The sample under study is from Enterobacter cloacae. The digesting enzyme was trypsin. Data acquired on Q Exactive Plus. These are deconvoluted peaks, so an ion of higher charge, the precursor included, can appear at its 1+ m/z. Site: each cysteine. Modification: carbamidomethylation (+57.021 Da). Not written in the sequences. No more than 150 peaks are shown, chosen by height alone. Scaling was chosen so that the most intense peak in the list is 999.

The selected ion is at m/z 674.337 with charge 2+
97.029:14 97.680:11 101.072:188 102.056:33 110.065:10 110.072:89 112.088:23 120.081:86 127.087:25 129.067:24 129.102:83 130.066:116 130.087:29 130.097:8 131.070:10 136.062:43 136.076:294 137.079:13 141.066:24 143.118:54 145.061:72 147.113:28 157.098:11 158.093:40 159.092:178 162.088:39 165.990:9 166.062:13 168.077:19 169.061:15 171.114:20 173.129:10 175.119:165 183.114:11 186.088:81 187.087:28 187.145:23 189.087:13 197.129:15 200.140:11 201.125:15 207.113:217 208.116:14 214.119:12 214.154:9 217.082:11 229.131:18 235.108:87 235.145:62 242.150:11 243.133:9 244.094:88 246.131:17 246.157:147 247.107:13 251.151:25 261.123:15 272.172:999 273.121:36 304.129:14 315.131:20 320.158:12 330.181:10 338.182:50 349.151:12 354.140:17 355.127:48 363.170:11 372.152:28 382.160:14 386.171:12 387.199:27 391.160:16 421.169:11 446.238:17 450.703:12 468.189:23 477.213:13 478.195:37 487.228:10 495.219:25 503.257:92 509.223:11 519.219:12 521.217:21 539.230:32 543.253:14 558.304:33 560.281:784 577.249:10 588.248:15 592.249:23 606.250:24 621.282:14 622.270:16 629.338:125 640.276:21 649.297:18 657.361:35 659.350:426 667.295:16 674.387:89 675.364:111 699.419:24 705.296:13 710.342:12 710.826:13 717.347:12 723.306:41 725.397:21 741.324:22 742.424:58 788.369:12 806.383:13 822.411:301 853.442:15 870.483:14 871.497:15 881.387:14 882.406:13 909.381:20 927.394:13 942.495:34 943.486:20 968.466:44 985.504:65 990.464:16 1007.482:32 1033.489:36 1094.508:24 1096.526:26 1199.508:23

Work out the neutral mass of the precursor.
1346.659 Da, which is the difference m/z − 1.00728 multiplied by 2.

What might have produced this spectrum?
SFQDQLAK[Carbamyl]DPR
Est. probability: 90%
Other candidates: nothing close

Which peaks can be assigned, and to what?
y2 272.17, a2 207.11, imm(Q) 101.07, y1 175.12, y5 629.34, b2 235.11, imm(F) 120.08, y8 985.50, y6 742.42, y1-NH3 158.09, b4 478.20, y4 558.30, internal QDQ 372.15, y3 387.20, b5 606.25, imm(R-NH3) 112.09, y6-NH3 725.40, internal FQD 391.16, b5-H2O 588.25, a2 iso1 208.12, y7 870.48, internal FQDQ 519.22, b3 363.17

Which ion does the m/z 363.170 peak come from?
That's b3 at m/z 363.170, in other words the first 3 residues (SFQ), charge 1+.

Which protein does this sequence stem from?
Maltodextrin-binding protein (DN595_15090, A0AB37VHF1), residues 335 to 345 (shared; other genes: 4).

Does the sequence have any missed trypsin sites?
Count: 0.

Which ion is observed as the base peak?
The peak at m/z 272.172 is the ion y2, which here means the last 2 residues (PR), charge 1+.